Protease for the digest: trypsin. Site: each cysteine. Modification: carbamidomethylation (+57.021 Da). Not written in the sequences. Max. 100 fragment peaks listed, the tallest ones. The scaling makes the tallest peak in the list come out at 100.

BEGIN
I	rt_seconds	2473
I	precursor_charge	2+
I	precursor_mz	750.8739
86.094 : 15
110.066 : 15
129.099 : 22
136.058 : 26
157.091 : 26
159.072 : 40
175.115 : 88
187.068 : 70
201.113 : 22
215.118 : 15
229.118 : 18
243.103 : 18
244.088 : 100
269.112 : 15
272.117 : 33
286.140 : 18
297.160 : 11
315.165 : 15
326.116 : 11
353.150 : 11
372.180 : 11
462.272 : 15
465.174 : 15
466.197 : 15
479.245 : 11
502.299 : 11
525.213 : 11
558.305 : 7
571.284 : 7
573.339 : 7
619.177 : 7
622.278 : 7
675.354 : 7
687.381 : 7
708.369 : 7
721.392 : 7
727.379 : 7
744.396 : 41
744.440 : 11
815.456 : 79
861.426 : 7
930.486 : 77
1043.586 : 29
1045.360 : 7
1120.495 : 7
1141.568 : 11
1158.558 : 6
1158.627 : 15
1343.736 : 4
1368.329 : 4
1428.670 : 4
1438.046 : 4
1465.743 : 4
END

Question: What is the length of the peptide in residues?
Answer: 15 amino acid residues.

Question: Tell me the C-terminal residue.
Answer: R (arginine).

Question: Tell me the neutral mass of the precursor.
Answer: (m/z − 1.00728) × 2 = 1499.733 Da.

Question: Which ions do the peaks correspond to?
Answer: 86.094 [Imm-L/I]; 159.072 [a2]; 175.115 [y1]; 187.068 [b2]; 229.118 [internal-DI]; 244.088 [b3]; 372.180 [y3-NH3]; 502.299 [y4]; 571.284 [b6]; 573.339 [y5]; 687.381 [y6]; 727.379 [y7-NH3]; 744.396 [y7]; 815.456 [y8]; 930.486 [y9]; 1043.586 [y10]; 1141.568 [y11-NH3]; 1158.558 [y11]

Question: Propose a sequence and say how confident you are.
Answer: DAGVDIDAGNALVDR
Est. probability: 0.99